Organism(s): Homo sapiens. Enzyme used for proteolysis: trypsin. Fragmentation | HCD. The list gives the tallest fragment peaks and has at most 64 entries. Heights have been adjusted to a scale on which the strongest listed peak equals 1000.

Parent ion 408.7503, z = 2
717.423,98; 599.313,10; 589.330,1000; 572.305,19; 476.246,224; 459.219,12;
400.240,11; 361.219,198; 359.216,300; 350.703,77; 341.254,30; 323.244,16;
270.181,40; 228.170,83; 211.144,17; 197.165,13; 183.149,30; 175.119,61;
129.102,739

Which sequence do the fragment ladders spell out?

Precursor at m/z 408.7503 and 2+, hence neutral mass 815.486 Da.

The y series goes from the C-terminus, and its starting value is water plus a proton (19.018):
y1 175.119: +156.101 = R
y3 361.219: +186.100 = a gap consistent with S + V
y4 476.246: +115.027 = D
y5 589.330: +113.084 = L/I
y6 717.423: +128.093 = K
MH+ minus the last y ion: 99.07 = V

Starting from a proton (1.007), the b series reads from the N-terminus:
b2 228.170: +227.163 = a gap consistent with K + V
b3 341.254: +113.084 = L/I

Together the steps give VKLD[186.100]R, with each open stretch written as its mass. Read L as L or I.

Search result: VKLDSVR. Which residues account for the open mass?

- SV: calculated 186.100, observed 186.100
The peptide's calculated mass is 815.487 Da.

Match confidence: 99%
Peak assignments:
175.119,y1
211.144,b2-NH3
228.170,b2
323.244,b3-H2O
341.254,b3
350.703,y6-NH3^2+
359.216,y6^2+
361.219,y3
400.240,prec-NH3^2+
459.219,y4-NH3
476.246,y4
572.305,y5-NH3
589.330,y5
717.423,y6